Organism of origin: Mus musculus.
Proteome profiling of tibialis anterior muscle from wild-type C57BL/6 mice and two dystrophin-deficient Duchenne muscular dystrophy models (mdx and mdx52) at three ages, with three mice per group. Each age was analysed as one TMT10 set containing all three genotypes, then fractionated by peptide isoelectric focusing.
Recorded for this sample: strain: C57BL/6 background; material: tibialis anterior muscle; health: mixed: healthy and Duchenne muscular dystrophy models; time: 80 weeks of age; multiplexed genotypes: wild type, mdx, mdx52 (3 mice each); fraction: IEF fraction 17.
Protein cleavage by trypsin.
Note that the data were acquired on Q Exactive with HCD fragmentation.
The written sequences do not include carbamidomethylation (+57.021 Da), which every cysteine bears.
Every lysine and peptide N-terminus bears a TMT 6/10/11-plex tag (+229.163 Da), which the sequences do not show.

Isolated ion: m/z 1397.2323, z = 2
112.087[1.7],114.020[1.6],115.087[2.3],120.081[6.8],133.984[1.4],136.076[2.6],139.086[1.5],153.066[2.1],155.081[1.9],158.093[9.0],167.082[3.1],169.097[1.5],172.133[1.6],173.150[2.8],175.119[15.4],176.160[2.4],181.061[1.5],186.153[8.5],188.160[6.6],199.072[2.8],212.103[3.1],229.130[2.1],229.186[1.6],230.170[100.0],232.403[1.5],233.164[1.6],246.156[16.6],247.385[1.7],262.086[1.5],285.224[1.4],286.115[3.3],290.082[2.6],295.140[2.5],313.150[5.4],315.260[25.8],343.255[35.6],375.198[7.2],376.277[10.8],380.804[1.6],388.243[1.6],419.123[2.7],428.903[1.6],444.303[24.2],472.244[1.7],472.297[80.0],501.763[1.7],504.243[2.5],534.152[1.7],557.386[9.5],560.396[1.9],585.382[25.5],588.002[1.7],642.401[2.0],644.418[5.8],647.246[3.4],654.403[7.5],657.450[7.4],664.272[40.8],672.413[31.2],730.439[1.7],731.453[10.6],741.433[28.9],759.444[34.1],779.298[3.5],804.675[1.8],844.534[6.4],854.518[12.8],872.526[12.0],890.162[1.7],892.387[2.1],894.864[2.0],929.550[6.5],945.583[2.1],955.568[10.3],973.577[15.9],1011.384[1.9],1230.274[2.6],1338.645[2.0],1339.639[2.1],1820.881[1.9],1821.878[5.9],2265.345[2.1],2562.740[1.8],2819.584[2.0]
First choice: LELSSITPNTGISVFIIDCEEAR (confidence 99%)
Mods: only the fixed ones; Elemental formula: C119[13C]4H202N29[15N]O41S; Theoretical neutral mass: 2792.4469 Da; Precursor error: +1.1 ppm; Intensity explained: 84%; Bond coverage: 15 of 22; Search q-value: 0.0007; Protein: Fructose-2,6-bisphosphatase TIGAR (Tigar, Q8BZA9); Position in protein: 224-246; Species: Mus musculus; Order not fixed by the main ion series: P8-I12, S13-I16
Fragment ions: 112.087 = R-NH3 immonium, 120.081 = F immonium, 158.093 = y1-NH3, 175.119 = y1, 212.103 = internal-PN, 229.130 = y2-NH3, 230.170 = cleaved tag, 246.156 = y2, 262.086 = internal-CE-CO, 290.082 = internal-CE, 295.140 = internal-TPN-H2O, 313.150 = internal-TPN, 315.260 = a1, 343.255 = b1, 375.198 = y3, 419.123 = internal-CEE, 444.303 = a2, 472.297 = b2, 504.243 = y4, 534.152 = internal-DCEE, 557.386 = a3, 585.382 = b3, 644.418 = a4, 647.246 = y5-NH3, 654.403 = b4-H2O, 664.272 = y5, 672.413 = b4, 731.453 = a5, 741.433 = b5-H2O, 759.444 = b5, 779.298 = y6, 844.534 = a6, 854.518 = b6-H2O, 872.526 = b6, 892.387 = y7, 945.583 = a7, 955.568 = b7-H2O, 973.577 = b7, 1338.645 = y11, 1339.639 = y11 iso1, 1820.881 = y16